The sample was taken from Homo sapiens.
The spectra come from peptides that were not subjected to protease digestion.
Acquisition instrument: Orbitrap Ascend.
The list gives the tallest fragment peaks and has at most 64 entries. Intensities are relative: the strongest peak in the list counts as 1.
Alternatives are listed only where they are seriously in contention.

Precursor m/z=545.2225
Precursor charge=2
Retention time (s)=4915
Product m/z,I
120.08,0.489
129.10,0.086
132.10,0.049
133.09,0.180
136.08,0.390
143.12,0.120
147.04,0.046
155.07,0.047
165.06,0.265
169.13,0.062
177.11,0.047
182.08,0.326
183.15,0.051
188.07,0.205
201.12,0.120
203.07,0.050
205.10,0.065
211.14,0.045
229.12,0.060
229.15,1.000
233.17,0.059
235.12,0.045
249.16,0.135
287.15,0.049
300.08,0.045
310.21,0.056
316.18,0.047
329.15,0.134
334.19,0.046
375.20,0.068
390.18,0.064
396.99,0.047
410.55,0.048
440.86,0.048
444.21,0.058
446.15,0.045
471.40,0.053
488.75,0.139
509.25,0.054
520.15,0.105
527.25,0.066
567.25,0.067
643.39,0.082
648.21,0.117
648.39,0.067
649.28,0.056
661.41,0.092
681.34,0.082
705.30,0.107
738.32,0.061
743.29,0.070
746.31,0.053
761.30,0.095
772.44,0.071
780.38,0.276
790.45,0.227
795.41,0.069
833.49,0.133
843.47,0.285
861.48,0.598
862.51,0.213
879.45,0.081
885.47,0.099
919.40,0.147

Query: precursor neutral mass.
The value is 1088.430 Da, the product of (m/z − 1.00728) and 2.

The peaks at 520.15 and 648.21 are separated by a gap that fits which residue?
Observed difference: 128.06. Matching residue: glutamine (Q). Residue mass: 128.06.

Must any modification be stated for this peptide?
No, none to report.

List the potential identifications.
DSDSDQLFY
Reliability: 99%

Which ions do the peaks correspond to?
imm F 120.08
imm Y 136.08
y1 182.08
b2 203.07
b3-H2O 300.08
y2 329.15
int. DSDQ 446.15
b5 520.15
b6 648.21
b7-H2O 743.29
b7 761.30

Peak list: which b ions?
b2, b5, b6 and b7.

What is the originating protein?
Procollagen-lysine,2-oxoglutarate 5-dioxygenase 1 (PLOD1, Q02809), residues 175 to 183.

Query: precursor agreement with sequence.
m/z calculated: 545.2222. Resulting error: +0.6 ppm.